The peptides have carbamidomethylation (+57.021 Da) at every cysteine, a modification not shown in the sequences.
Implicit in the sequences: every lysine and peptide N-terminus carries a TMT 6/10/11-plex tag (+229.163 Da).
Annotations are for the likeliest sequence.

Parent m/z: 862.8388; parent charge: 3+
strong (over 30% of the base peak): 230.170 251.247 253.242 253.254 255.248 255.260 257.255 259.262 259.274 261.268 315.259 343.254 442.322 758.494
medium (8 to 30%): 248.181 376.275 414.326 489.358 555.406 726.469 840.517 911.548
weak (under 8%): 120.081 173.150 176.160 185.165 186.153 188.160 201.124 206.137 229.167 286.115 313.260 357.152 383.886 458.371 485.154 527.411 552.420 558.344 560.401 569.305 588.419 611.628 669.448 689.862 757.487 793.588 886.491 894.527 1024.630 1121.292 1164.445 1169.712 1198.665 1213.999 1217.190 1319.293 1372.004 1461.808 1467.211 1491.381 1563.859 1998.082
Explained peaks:
m/z 376.275: y(1) +K
m/z 489.358: y(2) +I
m/z 560.401: y(3) +A
m/z 758.494: y(5) +PT
m/z 343.254: b(1) +L
m/z 442.322: b(2) +V
m/z 555.406: b(3) +I
m/z 669.448: b(4) +N
m/z 726.469: b(5) +G
m/z 840.517: b(6) +N
m/z 911.548: b(7) +A
m/z 1024.630: b(8) +I
m/z 1198.665: y(9)-NH3
m/z 894.527: b(7)-NH3
m/z 315.259: a(1)
m/z 414.326: a(2)
m/z 527.411: a(3)
m/z 286.115: int. NGN
m/z 357.152: int. NGNA
m/z 120.081: imm F
m/z 230.170: intact tag
Best match: LVINGNAITVFGERDPTAIK
Confidence: secure
Close rivals: none close
Mods: only the fixed ones | Elemental formula: C111[13C]8H198N28[15N]2O33 | Cleavages seen: 12 of 19 | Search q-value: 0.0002 | Residues the ladder does not order: T9-D15, P16-T17

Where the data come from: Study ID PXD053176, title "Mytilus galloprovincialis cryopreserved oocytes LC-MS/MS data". Taxon: Mytilus galloprovincialis. Recorded for this sample: material: oocytes; multiplexed conditions: seawater control, DMSO 1.5 M, ethylene glycol 1.5 M, each cryoprotectant with flash freezing or monitored slow freezing; fraction: 7. Protein cleavage by trypsin. The mass spectrometer was LTQ Orbitrap Elite.